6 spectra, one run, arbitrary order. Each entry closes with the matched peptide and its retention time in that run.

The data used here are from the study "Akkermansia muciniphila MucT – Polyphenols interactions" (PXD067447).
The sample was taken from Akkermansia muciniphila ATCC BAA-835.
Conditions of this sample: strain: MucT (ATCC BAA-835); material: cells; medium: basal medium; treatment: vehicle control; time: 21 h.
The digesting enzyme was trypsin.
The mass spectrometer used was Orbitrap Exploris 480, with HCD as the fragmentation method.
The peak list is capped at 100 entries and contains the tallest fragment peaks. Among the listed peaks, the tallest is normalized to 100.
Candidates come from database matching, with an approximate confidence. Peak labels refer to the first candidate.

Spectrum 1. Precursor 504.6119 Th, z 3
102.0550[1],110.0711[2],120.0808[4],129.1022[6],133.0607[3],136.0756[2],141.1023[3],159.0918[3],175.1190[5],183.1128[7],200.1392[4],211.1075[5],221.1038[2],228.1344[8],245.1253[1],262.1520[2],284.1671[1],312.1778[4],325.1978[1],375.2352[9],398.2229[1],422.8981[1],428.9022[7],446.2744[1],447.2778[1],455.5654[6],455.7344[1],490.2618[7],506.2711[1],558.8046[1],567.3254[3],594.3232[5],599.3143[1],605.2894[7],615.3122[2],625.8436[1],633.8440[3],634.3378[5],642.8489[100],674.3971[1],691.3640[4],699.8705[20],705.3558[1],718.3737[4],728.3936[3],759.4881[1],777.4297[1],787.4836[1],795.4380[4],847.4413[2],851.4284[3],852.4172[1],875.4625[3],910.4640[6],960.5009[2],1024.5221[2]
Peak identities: 175.1190 y1 +R; 262.1520 y2 +S; 375.2352 y3 +L; 490.2618 y4 +D; 605.2894 y5 +D; 718.3737 y6 +I; 960.5009 y8 +IE; 558.8046 y9(2+) +R; 594.3232 y10(2+) +A; 642.8489 y11(2+) +P; 428.9022 y11(3+); 699.8705 y12(2+) +N; 228.1344 b2 +IN; 625.8436 b11(2+); 245.1253 y2-17; 633.8440 y11-18(2+); 634.3378 y11-17(2+); 691.3640 y12-17(2+); 211.1075 b2-17; 777.4297 b7-17; 200.1392 a2; 325.1978 internal-PAR; 567.3254 internal-PARIE; 102.0550 imm E
Peptide matches:
#1 INPARIEIDDLSR, 0.99
tR = 27.0 min

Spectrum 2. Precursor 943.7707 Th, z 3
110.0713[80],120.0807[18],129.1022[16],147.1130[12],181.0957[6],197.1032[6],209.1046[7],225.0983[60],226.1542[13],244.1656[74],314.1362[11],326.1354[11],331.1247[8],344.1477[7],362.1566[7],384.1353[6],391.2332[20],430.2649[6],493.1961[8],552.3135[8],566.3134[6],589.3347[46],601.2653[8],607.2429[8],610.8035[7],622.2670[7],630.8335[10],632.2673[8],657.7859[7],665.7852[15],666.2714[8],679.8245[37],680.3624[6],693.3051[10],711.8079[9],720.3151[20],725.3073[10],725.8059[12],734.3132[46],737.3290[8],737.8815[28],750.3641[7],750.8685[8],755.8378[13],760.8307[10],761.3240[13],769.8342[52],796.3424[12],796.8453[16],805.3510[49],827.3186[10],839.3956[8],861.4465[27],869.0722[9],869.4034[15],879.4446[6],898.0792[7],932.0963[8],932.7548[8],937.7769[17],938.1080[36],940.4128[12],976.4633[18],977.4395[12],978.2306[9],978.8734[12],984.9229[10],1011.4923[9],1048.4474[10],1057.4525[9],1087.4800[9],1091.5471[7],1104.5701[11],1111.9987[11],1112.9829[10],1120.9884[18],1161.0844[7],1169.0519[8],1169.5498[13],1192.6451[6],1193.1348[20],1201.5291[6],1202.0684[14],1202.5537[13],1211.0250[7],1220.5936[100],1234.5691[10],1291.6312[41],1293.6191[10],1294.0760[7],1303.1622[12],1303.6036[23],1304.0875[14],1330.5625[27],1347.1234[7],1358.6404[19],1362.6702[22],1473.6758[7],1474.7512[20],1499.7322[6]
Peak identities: 147.1130 y1 +K; 244.1656 y2 +P; 391.2332 y3 +F; 589.3347 y5 +PT; 861.4465 y8 +GSQ; 976.4633 y9 +D; 1220.5936 y11 +PF; 610.8035 y11(2+); 1291.6312 y12 +A; 1362.6702 y13 +A; 1499.7322 y14 +H; 750.3641 y14(2+); 1169.0519 y21(2+); 1234.5691 y22(2+) +M; 869.0722 y23(3+) +H; 898.0792 y24(3+) +S; 225.0983 b2 +HS; 362.1566 b3 +H; 493.1961 b4 +M; 607.2429 b5 +N; 827.3186 b7 +GY; 940.4128 b8 +L; 1087.4800 b9 +F; 1201.5291 b10 +N; 601.2653 b10(2+); 1330.5625 b11 +E; 665.7852 b11(2+); 734.3132 b12(2+) +H; 769.8342 b13(2+) +A; 805.3510 b14(2+) +A; 984.9229 b17(2+) +PFD; 1120.9884 b20(2+) +GSQ; 129.1022 y1-18; 226.1542 y2-18; 344.1477 b3-18; 725.3073 b12-18(2+); 725.8059 b12-17(2+); 760.8307 b13-18(2+); 761.3240 b13-17(2+); 796.3424 b14-18(2+); 796.8453 b14-17(2+); 1048.4474 b19-17(2+); 1211.0250 b22-18(2+); 197.1032 a2; 209.1046 internal-HA; 632.2673 internal-PFDGSQ; 110.0713 imm H; 120.0807 imm F; 750.8685 y14(2+)+i; 869.4034 y23(3+)+i; 1169.5498 y21(2+)+i
Peptide matches:
#1 HSHMNGYLFNEHAAPFDGSQPTFPK, 0.99
tR = 28.0 min

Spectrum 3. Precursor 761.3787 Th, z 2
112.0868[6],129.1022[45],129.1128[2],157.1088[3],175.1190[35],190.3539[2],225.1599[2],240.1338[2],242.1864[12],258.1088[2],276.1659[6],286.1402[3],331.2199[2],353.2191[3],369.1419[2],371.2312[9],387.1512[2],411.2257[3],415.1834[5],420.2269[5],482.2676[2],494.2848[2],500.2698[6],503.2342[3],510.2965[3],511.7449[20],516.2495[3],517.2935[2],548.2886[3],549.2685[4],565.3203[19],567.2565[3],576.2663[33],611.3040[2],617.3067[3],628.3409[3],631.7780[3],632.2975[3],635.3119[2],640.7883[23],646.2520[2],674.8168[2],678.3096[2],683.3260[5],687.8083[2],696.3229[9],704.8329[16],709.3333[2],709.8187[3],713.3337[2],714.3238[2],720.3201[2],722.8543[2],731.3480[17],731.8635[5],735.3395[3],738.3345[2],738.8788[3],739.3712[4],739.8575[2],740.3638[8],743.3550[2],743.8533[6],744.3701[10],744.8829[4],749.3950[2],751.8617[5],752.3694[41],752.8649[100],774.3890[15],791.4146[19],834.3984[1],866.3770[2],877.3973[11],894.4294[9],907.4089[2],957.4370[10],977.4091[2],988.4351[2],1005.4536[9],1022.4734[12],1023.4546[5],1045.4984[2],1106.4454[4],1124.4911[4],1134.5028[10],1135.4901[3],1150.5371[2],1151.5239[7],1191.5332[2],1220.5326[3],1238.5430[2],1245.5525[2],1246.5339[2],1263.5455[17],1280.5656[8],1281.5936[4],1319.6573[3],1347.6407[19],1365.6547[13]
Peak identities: 175.1190 y1 +R; 331.2199 y2 +R; 494.2848 y3 +Y; 565.3203 y4 +A; 791.4146 y6 +PE; 894.4294 y7 +C; 1022.4734 y8 +Q; 511.7449 y8(2+); 1151.5239 y9 +E; 576.2663 y9(2+); 1280.5656 y10 +E; 640.7883 y10(2+); 704.8329 y11(2+) +K; 242.1864 b2 +LK; 371.2312 b3 +E; 500.2698 b4 +E; 731.3480 b6 +QC; 957.4370 b8 +PE; 1191.5332 b10 +AY; 1347.6407 b11 +R; 157.1088 y1-18; 548.2886 y4-17; 774.3890 y6-17; 877.3973 y7-17; 1005.4536 y8-17; 503.2342 y8-17(2+); 1134.5028 y9-17; 567.2565 y9-18(2+); 1263.5455 y10-17; 631.7780 y10-18(2+); 696.3229 y11-17(2+); 225.1599 b2-17; 353.2191 b3-18; 482.2676 b4-18; 611.3040 b5-17; 713.3337 b6-18; 752.3694 precursor-18(2+); 752.8649 precursor-17(2+); 258.1088 internal-EQ; 369.1419 internal-EEQ-18; 387.1512 internal-EEQ; 617.3067 internal-PEAYR; 112.0868 imm R-17; 129.1128 imm R
Peptide matches:
#1 LKEEQCPEAYRR, 0.99
tR = 10.8 min

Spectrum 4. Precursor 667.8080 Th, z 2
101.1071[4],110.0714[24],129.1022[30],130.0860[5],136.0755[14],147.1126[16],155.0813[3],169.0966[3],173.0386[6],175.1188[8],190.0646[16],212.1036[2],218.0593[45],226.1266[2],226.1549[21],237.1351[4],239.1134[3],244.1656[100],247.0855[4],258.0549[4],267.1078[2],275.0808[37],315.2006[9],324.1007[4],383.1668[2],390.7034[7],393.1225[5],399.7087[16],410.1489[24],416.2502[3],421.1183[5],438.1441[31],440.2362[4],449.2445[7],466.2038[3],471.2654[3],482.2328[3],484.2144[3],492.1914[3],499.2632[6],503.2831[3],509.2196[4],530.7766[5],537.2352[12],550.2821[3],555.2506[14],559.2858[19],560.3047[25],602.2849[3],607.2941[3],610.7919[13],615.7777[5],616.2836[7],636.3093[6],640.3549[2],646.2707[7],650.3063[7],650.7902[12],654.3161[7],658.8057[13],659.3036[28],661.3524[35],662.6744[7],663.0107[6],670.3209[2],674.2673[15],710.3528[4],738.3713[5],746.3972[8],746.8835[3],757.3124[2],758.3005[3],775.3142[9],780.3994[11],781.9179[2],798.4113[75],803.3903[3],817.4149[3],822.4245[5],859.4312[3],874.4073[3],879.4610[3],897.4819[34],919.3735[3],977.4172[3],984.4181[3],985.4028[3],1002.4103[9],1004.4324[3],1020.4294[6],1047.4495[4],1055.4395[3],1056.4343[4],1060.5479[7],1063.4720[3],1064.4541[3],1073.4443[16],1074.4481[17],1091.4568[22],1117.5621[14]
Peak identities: 147.1126 y1 +K; 244.1656 y2 +P; 315.2006 y3 +A; 416.2502 y4 +T; 503.2831 y5 +S; 560.3047 y6 +G; 661.3524 y7 +T; 798.4113 y8 +H; 399.7087 y8(2+); 897.4819 y9 +V; 449.2445 y9(2+); 1060.5479 y10 +Y; 530.7766 y10(2+); 1117.5621 y11 +G; 559.2858 y11(2+); 610.7919 y12(2+) +C; 218.0593 b2 +NC; 275.0808 b3 +G; 438.1441 b4 +Y; 674.2673 b6 +VH; 775.3142 b7 +T; 919.3735 b9 +GS; 1020.4294 b10 +T; 1091.4568 b11 +A; 129.1022 y1-18; 130.0860 y1-17; 226.1549 y2-18; 780.3994 y8-18; 390.7034 y8-18(2+); 879.4610 y9-18; 440.2362 y9-18(2+); 550.2821 y11-18(2+); 258.0549 b3-17; 421.1183 b4-17; 757.3124 b7-18; 1002.4103 b10-18; 1073.4443 b11-18; 190.0646 a2; 247.0855 a3; 410.1489 a4; 658.8057 precursor-18(2+); 659.3036 precursor-17(2+); 169.0966 internal-AP; 237.1351 internal-VH; 239.1134 internal-HT; 324.1007 internal-CGY; 383.1668 internal-HTGS; 101.1071 imm K; 110.0714 imm H; 136.0755 imm Y; 1074.4481 b11-18+i
Peptide matches:
#1 NCGYVHTGSTAPK, 0.90
tR = 9.6 min

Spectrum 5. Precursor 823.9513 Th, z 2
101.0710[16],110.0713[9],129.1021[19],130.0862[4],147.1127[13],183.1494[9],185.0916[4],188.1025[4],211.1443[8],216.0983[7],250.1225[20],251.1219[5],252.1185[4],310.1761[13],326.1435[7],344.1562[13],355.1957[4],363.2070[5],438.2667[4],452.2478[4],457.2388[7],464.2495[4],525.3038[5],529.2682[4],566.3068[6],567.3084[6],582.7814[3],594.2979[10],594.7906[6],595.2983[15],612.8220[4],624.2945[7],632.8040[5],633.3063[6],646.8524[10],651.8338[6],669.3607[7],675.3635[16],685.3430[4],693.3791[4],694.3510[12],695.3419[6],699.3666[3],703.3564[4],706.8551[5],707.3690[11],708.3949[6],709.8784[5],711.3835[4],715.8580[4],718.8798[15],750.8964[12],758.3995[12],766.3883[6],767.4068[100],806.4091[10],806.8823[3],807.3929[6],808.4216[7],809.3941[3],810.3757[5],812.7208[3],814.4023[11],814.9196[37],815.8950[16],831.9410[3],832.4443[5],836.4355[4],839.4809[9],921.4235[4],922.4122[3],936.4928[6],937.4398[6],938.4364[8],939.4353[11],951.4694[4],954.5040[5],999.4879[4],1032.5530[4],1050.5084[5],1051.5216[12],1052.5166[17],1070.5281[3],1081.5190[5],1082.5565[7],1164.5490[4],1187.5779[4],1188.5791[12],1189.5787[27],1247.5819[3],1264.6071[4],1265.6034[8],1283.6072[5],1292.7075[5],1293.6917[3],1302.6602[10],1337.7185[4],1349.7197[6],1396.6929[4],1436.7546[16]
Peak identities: 147.1127 y1 +K; 310.1761 y2 +Y; 438.2667 y3 +K; 525.3038 y4 +S; 711.3835 y5 +W; 839.4809 y6 +K; 954.5040 y7 +D; 1082.5565 y8 +Q; 1292.7075 y10 +PI; 646.8524 y10(2+); 1349.7197 y11 +G; 675.3635 y11(2+); 1436.7546 y12 +S; 718.8798 y12(2+); 767.4068 y13(2+) +P; 211.1443 b2 +IP; 355.1957 b4 +SG; 452.2478 b5 +P; 808.4216 b8 +IQD; 1337.7185 b12; 669.3607 b12(2+); 750.8964 b13(2+) +Y; 129.1021 y1-18; 130.0862 y1-17; 693.3791 y5-18; 694.3510 y5-17; 936.4928 y7-18; 709.8784 y12-18(2+); 758.3995 y13-18(2+); 183.1494 a2; 101.0710 imm Q
Peptide matches:
#1 IPSGPIQDKWSKYK, 0.99
Further peaks fit a co-eluting peptide: NTQLHLQDETTICK/2 at m/z 822.41, with 216.0983 b2; 250.1225 y2; 344.1562 b3; 363.2070 y3; 457.2388 b4; 594.2979 b5; 1050.5084 y9; 1187.5779 y10
tR = 21.0 min

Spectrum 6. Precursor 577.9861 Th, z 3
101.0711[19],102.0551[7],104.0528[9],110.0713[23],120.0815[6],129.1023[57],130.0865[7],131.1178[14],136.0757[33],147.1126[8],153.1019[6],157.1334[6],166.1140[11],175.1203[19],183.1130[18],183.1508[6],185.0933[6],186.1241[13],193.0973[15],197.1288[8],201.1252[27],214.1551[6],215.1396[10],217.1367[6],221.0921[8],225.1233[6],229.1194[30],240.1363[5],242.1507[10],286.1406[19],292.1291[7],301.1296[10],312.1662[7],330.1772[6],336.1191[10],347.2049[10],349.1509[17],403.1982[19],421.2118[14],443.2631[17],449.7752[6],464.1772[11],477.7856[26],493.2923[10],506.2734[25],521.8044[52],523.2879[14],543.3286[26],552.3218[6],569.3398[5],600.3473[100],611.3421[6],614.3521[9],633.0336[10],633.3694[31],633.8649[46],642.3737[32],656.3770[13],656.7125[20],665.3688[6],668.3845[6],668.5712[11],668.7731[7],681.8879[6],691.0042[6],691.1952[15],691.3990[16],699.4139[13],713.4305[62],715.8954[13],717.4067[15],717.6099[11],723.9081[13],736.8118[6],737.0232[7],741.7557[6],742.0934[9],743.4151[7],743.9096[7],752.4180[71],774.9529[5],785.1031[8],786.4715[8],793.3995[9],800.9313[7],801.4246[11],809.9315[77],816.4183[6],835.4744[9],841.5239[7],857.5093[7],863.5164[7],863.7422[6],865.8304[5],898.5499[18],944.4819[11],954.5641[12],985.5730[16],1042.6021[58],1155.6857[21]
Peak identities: 175.1203 y1 +R; 347.2049 y3 +TA; 543.3286 y5 +PV; 600.3473 y6 +G; 713.4305 y7 +I; 841.5239 y8 +K; 898.5499 y9 +G; 449.7752 y9(2+); 985.5730 y10 +S; 493.2923 y10(2+); 1042.6021 y11 +G; 521.8044 y11(2+); 1155.6857 y12 +L; 642.3737 y13(2+) +Q; 723.9081 y14(2+) +Y; 752.4180 y15(2+) +G; 809.9315 y16(2+) +D; 229.1194 b2 +LD; 286.1406 b3 +G; 743.9096 b15(2+); 330.1772 y3-17; 569.3398 y12-18(2+); 633.3694 y13-18(2+); 633.8649 y13-17(2+); 743.4151 y15-18(2+); 800.9313 y16-18(2+); 801.4246 y16-17(2+); 201.1252 a2; 186.1241 internal-GK; 193.0973 internal-GY-28; 197.1288 internal-PV; 214.1551 internal-QL-28; 221.0921 internal-GY; 242.1507 internal-QL; 292.1291 internal-YQ; 336.1191 internal-DGY; 349.1509 internal-GYQ; 464.1772 internal-DGYQ; 101.0711 imm Q; 136.0757 imm Y
Peptide matches:
#1 LDGYQLGSGKIGPVTAR, 0.99
tR = 25.2 min